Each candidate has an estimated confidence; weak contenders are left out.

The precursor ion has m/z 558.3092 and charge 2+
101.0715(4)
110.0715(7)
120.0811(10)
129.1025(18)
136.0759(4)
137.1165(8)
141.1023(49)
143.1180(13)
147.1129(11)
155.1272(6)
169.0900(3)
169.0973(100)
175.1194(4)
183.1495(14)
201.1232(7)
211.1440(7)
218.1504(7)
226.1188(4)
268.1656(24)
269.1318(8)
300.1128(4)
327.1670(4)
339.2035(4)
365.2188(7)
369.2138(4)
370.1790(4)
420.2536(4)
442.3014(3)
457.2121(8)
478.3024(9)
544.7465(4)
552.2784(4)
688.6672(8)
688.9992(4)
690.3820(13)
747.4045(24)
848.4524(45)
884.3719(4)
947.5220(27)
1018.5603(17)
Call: PAVTGPDIFAK
Reliability: 0.99
Formula: C52H82N12O15; Calculated mass: 1114.6023 Da; Mass error: +1.4 ppm; Explained intensity: 73%; Bond coverage: 9 of 10; Protein: Tyrosine-protein phosphatase non-receptor type 23 (PTPN23, Q9H3S7); Position in protein: 349-359; Residues the ladder does not order: P6-D7
Fragment ions:
101.0715(4) <?>
110.0715(7) <?>
120.0811(10) <imm(F)>
129.1025(18) <y1-18>
136.0759(4) <?>
137.1165(8) <?>
141.1023(49) <a2>
143.1180(13) <?>
147.1129(11) <y1>
155.1272(6) <?>
169.0900(3) <?>
169.0973(100) <b2>
175.1194(4) <?>
183.1495(14) <?>
201.1232(7) <y2-17>
211.1440(7) <?>
218.1504(7) <y2>
226.1188(4) <?>
268.1656(24) <b3>
269.1318(8) <?>
300.1128(4) <?>
327.1670(4) <?>
339.2035(4) <?>
365.2188(7) <y3>
369.2138(4) <b4>
370.1790(4) <?>
420.2536(4) <?>
442.3014(3) <?>
457.2121(8) <?>
478.3024(9) <y4>
544.7465(4) <?>
552.2784(4) <?>
688.6672(8) <?>
688.9992(4) <?>
690.3820(13) <y6>
747.4045(24) <y7>
848.4524(45) <y8>
884.3719(4) <?>
947.5220(27) <y9>
1018.5603(17) <y10>

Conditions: This sample is of Homo sapiens origin. Experimental condition: material: cells; strain: 143B.TK- and its rho0 derivative (mixed); method: SILAC labelling, Q Exactive; silac mix: rho0 cells versus parental 143B.TK- cells. The technique used to fragment the peptides was HCD.